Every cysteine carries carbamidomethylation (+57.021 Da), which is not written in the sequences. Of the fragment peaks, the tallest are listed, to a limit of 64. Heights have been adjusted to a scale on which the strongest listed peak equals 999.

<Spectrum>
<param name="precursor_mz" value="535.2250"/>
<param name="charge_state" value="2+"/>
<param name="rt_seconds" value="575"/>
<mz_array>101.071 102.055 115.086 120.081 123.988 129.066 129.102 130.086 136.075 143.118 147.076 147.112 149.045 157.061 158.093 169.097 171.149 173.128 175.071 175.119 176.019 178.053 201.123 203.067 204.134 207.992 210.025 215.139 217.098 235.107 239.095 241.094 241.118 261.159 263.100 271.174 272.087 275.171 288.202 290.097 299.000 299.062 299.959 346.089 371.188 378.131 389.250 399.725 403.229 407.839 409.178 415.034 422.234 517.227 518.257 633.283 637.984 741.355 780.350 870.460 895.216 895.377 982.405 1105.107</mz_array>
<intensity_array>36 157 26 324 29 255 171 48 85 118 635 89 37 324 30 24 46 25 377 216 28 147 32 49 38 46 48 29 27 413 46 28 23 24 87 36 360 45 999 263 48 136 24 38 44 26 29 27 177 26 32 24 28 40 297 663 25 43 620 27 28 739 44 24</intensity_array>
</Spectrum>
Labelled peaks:
m/z 120.081: F immonium
m/z 147.076: a2
m/z 157.061: b2-H2O
m/z 158.093: y1-NH3
m/z 175.071: b2
m/z 175.119: y1
m/z 203.067: int SD
m/z 235.107: int DF-CO
m/z 263.100: int DF
m/z 271.174: y2-NH3
m/z 272.087: b3-H2O
m/z 288.202: y2
m/z 290.097: b3
m/z 346.089: int DDD
m/z 378.131: int DFD
m/z 403.229: y3
m/z 518.257: y4
m/z 633.283: y5
m/z 780.350: y6
m/z 895.377: y7
m/z 982.405: y8
Sequence: SSDFDDDLR - 0.99
Mods: none
Elemental formula: C43H64N12O20
Precursor error: -0.5 ppm
Matched intensity: 74%
Protein match: Dynein heavy chain, cytoplasmic (dhcA, P34036)
Species: Dictyostelium discoideum

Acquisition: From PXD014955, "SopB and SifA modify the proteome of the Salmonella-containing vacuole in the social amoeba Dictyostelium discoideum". Species in the dataset: Dictyostelium discoideum and Salmonella enterica subsp. enterica serovar Typhimurium str. 14028S. Sample conditions: fraction: gel slice 1. Proteins were subjected to digestion with trypsin. The instrument in this experiment was Q Exactive; ions were fragmented by HCD.